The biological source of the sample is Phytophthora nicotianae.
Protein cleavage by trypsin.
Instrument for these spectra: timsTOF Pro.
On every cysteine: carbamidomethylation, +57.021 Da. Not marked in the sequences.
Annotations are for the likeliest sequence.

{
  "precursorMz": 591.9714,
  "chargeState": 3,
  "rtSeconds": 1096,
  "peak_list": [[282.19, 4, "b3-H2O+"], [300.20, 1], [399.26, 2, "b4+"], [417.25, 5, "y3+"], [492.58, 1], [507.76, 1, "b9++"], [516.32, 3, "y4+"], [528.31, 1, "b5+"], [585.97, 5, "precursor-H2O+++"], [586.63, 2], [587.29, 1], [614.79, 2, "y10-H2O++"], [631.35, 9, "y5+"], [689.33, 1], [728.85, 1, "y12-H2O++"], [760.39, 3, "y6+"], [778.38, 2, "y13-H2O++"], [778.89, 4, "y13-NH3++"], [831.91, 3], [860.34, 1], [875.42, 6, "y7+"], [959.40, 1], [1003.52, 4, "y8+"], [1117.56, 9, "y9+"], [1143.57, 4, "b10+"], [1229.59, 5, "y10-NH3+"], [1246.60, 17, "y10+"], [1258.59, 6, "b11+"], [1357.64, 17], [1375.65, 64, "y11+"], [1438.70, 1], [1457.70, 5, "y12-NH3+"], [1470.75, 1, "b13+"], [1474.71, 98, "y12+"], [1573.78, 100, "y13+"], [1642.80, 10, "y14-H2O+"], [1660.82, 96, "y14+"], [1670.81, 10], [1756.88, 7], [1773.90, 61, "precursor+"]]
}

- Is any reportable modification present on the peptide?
  None to report.

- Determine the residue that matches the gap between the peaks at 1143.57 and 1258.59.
  The gap amounts to 115.02; the matching residue is aspartate (D) at residue mass 115.03.

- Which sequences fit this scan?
  LSVVEENKDEDVIER (99%)

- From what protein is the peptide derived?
  NADH dehydrogenase 1 alpha subcomplex subunit 5 (AM587_10011165, W2G5D4), residues 64 to 78.

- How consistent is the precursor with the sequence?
  The expected m/z is 591.9670, making the error +7.4 ppm.